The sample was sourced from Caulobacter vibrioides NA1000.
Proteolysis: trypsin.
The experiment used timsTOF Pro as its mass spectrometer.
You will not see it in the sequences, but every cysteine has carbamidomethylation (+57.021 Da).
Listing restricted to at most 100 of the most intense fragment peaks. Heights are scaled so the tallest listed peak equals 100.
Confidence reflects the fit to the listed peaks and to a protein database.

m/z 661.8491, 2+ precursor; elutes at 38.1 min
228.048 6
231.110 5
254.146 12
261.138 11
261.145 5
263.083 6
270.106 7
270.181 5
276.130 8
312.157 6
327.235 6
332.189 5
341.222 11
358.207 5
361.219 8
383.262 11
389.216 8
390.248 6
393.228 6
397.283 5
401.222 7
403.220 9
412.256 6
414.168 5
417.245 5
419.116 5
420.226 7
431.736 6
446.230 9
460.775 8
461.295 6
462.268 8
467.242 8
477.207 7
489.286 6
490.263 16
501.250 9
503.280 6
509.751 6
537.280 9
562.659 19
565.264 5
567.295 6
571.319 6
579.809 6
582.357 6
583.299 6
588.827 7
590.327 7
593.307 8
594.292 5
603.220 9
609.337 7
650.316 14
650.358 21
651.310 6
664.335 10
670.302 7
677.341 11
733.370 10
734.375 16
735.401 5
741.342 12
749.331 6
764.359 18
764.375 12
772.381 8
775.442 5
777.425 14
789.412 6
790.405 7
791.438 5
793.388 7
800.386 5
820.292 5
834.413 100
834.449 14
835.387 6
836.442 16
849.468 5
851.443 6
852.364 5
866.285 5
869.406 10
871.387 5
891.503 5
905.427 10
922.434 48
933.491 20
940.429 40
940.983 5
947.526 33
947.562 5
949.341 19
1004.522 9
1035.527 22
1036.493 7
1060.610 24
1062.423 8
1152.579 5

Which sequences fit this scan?
GIVIAQHDLLDE
P(correct): 99%

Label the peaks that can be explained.
y2 = 263.083, y6 = 741.342, y7 = 869.406, y8 = 940.429, y10 = 1152.579, b3 = 270.181, b4 = 383.262, b6 = 582.357, b8 = 834.449, b9 = 947.526, b10 = 1060.610, y7-NH3 = 852.364, y8-H2O = 922.434, y9-H2O = 1035.527, y9-NH3 = 1036.493, b11-NH3^2 = 579.809, int. VIAQ = 412.256

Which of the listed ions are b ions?
b3, b4, b6, b8, b9 and b10.

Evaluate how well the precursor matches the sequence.
Calc. m/z 661.8512, error -3.1 ppm.

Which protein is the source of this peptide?
Hot dog superfamily protein (CCNA_00216, A0A0H3C5E6), residues 103 to 114.